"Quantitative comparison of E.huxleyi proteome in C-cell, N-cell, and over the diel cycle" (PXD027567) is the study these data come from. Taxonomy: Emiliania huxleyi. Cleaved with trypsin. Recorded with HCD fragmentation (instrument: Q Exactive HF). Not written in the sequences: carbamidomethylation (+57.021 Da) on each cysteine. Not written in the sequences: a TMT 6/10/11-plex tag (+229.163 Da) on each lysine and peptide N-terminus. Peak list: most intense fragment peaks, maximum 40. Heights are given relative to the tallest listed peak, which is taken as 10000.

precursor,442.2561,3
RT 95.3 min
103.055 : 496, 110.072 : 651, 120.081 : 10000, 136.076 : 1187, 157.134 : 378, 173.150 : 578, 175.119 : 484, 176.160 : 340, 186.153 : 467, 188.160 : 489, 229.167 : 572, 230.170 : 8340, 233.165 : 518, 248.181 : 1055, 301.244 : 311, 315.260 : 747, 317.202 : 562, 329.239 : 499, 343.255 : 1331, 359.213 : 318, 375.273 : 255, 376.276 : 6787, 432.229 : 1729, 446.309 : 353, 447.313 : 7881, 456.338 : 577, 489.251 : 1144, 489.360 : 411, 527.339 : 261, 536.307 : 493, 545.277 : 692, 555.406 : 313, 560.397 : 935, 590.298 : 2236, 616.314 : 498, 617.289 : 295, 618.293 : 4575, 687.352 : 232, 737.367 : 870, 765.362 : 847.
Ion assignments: 376.28 y1 +K, 447.31 y2 +A, 560.40 y3 +L, 317.20 b1 +S, 432.23 b2 +D, 489.25 b3 +G, 618.29 b4 +E, 765.36 b5 +F, 590.30 a4, 737.37 a5, 120.08 F immonium, 230.17 tag ion
Proposed peptide: SDGEFLAK
Conf.: 99%
Modifications: only the fixed ones
Formula: C54[13C]8H99N11[15N]2O18
Precursor error: +1.9 ppm
Backbone bonds with an ion: 7 of 7
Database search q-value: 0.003
Residues whose order the peaks leave open: none